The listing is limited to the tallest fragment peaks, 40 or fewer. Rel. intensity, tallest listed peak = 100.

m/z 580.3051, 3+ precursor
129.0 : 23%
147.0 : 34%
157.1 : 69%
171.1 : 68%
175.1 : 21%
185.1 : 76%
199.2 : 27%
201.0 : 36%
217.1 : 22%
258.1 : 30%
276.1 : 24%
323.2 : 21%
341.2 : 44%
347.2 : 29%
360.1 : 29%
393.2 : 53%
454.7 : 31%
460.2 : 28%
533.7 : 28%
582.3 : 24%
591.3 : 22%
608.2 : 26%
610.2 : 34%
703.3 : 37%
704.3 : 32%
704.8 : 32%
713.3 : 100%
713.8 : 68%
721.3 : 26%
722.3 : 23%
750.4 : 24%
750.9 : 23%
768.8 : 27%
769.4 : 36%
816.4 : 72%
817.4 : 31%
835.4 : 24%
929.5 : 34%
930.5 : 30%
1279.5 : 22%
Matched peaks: 147.0 -> y1 +K | 276.1 -> y2 +E | 347.2 -> y3 +A | 460.2 -> y4 +L | 703.3 -> y6 +NE | 816.4 -> y7 +I | 929.5 -> y8 +L | 533.7 -> y9++ +H | 591.3 -> y10++ +D | 713.3 -> y12++ +PF | 185.1 -> b2 +LA | 1279.5 -> b11 | 129.0 -> y1-H2O | 258.1 -> y2-H2O | 582.3 -> y10-H2O++ | 768.8 -> y13-H2O++ | 157.1 -> a2 | 817.4 -> y7 iso1
Rank 1: LAEPFDHLINELAEK
Assignment confidence: confident, 99%
Runners-up: -
Chemical formula: C79H123N19O25; Precursor mass error: -0.2 ppm; Species: Trichodesmium erythraeum

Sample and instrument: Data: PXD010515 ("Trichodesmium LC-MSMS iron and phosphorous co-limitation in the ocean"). Organism(s): Trichodesmium erythraeum IMS101. Trichodesmium erythraeum IMS101 was grown under replete, iron-limited, phosphorus-limited and Fe/P co-limited conditions. Cell lines had been selected under 380 or 750 ppm CO2 for about 7 years. The study compares label-free proteomes across nutrient and CO2 treatments with three biological replicates each. Recorded for this sample: strain: IMS101. Proteins were digested with trypsin. Instrument | Orbitrap Fusion. Fragment tolerance: 0.5 m/z.